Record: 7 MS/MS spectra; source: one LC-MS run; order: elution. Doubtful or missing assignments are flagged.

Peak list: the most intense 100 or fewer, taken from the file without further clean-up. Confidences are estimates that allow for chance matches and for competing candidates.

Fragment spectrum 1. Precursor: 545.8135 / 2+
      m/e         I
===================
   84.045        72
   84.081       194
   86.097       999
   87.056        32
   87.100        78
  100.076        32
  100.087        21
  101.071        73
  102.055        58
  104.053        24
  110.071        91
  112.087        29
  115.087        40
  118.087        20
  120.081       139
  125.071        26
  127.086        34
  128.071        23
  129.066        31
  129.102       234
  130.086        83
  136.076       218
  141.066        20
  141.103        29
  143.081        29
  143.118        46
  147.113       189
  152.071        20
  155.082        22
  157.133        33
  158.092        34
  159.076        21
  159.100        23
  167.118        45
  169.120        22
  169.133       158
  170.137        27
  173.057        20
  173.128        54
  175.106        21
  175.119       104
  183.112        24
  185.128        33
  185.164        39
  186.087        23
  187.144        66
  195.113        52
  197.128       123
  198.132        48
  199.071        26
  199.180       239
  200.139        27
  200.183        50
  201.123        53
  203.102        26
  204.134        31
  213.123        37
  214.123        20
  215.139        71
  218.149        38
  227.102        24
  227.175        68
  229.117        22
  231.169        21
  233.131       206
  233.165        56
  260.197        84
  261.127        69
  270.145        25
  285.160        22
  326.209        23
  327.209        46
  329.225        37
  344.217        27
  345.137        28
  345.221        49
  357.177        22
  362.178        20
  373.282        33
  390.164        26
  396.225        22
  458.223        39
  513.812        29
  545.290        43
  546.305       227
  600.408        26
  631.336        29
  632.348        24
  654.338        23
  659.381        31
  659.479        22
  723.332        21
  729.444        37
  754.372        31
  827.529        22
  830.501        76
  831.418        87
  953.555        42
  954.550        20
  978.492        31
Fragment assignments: 84.045 is E-H2O immonium, 84.081 is K-NH3 immonium, 86.097 is L/I immonium, 87.056 is N immonium, 87.100 is L/I immonium isotope, 102.055 is E immonium, 104.053 is M immonium, 129.102 is y1-H2O+, 130.086 is y1-NH3+, 147.113 is y1+, 197.128 is b2-CH4SO+, 233.131 is a2+, 260.197 is y2+, 261.127 is b2+, 357.177 is int ENI, 362.178 is b3+, 373.282 is y3+, 458.223 is int LTEN, 513.812 is p-CH4SO++, 600.408 is y5+, 729.444 is y6+, 830.501 is y7+, 831.418 is b7+
Likeliest peptide: M(ox)LTENIIIK
Confidence: moderate, 70%

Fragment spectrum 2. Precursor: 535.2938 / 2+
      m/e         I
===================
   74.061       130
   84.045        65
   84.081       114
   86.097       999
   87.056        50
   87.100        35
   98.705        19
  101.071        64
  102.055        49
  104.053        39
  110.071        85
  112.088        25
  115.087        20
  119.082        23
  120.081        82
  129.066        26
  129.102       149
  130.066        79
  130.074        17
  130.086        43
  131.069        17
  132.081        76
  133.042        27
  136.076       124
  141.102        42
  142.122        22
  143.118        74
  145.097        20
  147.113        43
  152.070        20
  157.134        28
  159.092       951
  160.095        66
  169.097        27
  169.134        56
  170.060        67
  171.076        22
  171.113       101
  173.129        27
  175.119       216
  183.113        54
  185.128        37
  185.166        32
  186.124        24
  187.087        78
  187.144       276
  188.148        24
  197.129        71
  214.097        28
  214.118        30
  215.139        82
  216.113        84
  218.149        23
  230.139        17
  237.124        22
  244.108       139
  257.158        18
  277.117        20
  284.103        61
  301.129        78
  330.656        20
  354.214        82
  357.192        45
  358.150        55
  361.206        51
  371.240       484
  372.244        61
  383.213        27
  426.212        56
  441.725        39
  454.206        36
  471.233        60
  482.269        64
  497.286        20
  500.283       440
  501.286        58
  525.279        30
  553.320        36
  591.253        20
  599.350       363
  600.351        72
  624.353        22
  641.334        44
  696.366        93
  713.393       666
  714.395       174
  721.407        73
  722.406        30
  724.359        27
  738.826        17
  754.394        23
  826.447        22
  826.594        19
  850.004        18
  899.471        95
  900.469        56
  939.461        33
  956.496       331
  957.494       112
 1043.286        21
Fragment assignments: no assignments
Likeliest peptide: unidentified

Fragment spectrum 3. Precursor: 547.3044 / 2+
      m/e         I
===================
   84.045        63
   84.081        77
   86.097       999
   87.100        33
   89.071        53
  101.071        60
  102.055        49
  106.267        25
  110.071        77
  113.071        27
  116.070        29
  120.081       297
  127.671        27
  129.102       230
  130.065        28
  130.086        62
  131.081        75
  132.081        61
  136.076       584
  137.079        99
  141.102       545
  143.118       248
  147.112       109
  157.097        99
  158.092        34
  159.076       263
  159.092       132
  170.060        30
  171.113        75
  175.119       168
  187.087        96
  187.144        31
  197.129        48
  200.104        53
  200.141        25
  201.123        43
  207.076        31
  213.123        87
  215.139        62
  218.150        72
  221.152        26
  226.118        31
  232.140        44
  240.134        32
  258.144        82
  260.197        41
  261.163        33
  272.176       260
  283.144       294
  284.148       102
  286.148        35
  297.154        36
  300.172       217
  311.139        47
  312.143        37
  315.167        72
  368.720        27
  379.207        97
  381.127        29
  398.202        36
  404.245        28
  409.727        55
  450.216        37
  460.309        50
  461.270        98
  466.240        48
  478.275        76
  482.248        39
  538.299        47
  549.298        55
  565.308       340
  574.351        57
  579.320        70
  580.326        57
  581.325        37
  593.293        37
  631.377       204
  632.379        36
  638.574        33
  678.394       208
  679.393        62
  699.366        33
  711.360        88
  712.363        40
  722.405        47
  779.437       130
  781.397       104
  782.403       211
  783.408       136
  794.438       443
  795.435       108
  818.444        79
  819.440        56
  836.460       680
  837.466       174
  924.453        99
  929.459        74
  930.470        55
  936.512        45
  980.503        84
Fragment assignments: 84.081 is K-NH3 immonium, 86.097 is L/I immonium, 87.100 is L/I immonium isotope, 129.102 is y1-H2O+, 130.086 is y1-NH3+, 136.076 is Y immonium, 137.079 is Y immonium isotope, 147.112 is y1+, 159.092 is W immonium, 201.123 is y2-NH3+, 218.150 is y2+, 240.134 is int IGS-H2O, 258.144 is int IGS, 272.176 is a2+, 300.172 is b2+, 315.167 is int GIGS, 404.245 is y4+, 461.270 is y5+, 482.248 is y9-NH3++, 538.299 is p-H2O++, 574.351 is y6+, 631.377 is y7+, 632.379 is y7+ isotope, 794.438 is y8+, 795.435 is y8+ isotope, 980.503 is y9+
Likeliest peptide: IWYGIGSVAK
Confidence: very strong, 98%
Source protein: Alcohol dehydrogenase, iron-dependent (HMP0721_1217, E6MGT4)

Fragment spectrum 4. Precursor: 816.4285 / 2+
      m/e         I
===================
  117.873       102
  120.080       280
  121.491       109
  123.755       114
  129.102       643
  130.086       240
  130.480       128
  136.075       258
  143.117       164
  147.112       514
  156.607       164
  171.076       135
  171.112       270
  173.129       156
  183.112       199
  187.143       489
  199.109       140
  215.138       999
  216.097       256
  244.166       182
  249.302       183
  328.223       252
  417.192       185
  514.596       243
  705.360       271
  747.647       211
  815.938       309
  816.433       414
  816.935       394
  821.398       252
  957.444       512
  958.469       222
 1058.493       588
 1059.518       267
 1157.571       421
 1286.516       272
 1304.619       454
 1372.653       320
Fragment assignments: 120.080 is F immonium, 129.102 is y1-H2O+, 130.086 is y1-NH3+, 147.112 is y1+, 187.143 is a2+, 215.138 is b2+, 328.223 is b3+, 705.360 is y6+, 957.444 is y8+, 1058.493 is y9+, 1157.571 is y10+, 1304.619 is y11+, 1372.653 is b12+
Likeliest peptide: TIIFVTHDMNEALK
Confidence: very strong, 99%
Source protein: Quaternary amine transport ATP-binding protein (opuBA, E6MIB7)

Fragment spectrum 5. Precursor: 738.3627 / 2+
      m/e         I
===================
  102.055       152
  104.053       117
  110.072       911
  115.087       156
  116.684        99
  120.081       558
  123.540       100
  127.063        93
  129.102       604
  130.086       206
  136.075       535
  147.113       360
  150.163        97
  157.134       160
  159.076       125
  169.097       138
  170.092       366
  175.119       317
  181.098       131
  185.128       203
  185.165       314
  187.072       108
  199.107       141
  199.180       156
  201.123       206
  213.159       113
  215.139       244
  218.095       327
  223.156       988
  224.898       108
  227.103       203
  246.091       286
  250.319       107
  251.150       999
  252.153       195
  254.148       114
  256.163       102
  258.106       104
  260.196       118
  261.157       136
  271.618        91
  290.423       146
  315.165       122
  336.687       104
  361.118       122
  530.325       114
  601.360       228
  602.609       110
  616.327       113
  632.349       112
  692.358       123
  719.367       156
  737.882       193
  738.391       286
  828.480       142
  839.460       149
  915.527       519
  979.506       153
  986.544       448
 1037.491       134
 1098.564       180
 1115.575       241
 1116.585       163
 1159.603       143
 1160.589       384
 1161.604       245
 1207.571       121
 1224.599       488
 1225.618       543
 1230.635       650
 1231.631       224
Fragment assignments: 102.055 is E immonium, 104.053 is M immonium, 175.119 is y1+, 218.095 is a2+, 246.091 is b2+, 315.165 is int SNL, 361.118 is b3+, 530.325 is y4+, 601.360 is y5+, 828.480 is y7+, 915.527 is y8+, 986.544 is y9+, 1098.564 is y10-NH3+, 1230.635 is y11+, 1231.631 is y11+ isotope
Likeliest peptide: NMDEASNLAELIR
Confidence: strong, 95%
Source protein: Protein translocase subunit SecD (secD, E6MEH6)

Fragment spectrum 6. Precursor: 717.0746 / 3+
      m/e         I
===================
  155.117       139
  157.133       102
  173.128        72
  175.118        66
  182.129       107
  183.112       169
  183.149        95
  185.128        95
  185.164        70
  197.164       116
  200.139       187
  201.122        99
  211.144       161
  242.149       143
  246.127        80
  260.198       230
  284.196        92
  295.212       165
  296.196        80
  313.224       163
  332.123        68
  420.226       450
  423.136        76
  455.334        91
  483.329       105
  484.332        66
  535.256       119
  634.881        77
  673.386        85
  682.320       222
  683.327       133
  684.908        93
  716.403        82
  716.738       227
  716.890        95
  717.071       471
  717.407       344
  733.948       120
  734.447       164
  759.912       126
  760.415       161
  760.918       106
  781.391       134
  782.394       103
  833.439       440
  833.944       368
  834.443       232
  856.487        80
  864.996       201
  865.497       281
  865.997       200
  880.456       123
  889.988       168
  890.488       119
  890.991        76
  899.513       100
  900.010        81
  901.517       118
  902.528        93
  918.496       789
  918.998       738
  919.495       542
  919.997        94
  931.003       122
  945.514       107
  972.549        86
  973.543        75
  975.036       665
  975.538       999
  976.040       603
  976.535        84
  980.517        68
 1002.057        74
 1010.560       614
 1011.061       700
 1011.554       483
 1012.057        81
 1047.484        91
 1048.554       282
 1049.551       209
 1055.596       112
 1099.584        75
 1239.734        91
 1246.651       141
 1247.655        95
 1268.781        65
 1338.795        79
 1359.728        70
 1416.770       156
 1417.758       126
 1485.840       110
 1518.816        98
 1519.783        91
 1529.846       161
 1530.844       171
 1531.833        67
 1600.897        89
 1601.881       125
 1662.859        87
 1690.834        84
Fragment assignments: no assignments
Likeliest peptide: no reliable match

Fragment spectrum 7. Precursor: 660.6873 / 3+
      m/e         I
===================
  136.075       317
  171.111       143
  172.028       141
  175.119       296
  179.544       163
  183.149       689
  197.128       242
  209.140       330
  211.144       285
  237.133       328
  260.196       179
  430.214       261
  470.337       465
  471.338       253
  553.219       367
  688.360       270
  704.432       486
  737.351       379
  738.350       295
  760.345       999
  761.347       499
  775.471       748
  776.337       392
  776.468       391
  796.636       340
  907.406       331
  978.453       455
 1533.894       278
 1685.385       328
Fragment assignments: no assignments
Likeliest peptide: none found

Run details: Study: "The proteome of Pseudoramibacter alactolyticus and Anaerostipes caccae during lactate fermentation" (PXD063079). The study covers Anaerostipes caccae and Pseudoramibacter alactolyticus. Conditions of this sample: material: cells; time: mid-exponential phase. The proteins had been digested by trypsin. Fragmentation was carried out by HCD, with Q Exactive as the instrument.